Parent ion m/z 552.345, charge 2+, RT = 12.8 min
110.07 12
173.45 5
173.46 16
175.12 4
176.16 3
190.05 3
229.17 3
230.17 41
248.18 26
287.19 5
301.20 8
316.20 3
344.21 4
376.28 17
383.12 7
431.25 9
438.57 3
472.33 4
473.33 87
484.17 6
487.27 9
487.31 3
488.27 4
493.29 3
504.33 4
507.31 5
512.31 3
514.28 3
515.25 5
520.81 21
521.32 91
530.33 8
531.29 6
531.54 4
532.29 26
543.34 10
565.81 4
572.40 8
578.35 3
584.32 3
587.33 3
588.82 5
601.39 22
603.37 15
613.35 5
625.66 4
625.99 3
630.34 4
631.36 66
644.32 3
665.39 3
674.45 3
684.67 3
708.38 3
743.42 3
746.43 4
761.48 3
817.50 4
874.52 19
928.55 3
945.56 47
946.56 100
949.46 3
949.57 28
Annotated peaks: 230.17 is tag ion, 287.19 is b1, 344.21 is b2, 376.28 is y1, 431.25 is b3, 473.33 is y2, 514.28 is b4-H2O, 532.29 is b4, 543.34 is precursor-H2O(2+), 572.40 is y3, 603.37 is a5, 613.35 is b5-H2O, 631.36 is b5, 817.50 is y6
Interpretation: (tmt)-GGSTVPK(tmt) (confident)
Modifications: a TMT 6/10/11-plex tag on the N-terminus and a TMT 6/10/11-plex tag on K7 | Formula: C43[13C]8H88N10[15N]2O14 | Theoretical neutral mass: 1102.6752 Da | Cleavages seen: 6 of 6 | Observed mass: 1102.675 Da

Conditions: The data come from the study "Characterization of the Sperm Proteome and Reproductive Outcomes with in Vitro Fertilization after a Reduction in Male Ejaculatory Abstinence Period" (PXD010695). The sample was taken from Homo sapiens. Sample conditions: material: sperm from semen; clinical group: normal. Enzyme: trypsin. Instrument = Orbitrap Fusion; fragmentation = HCD.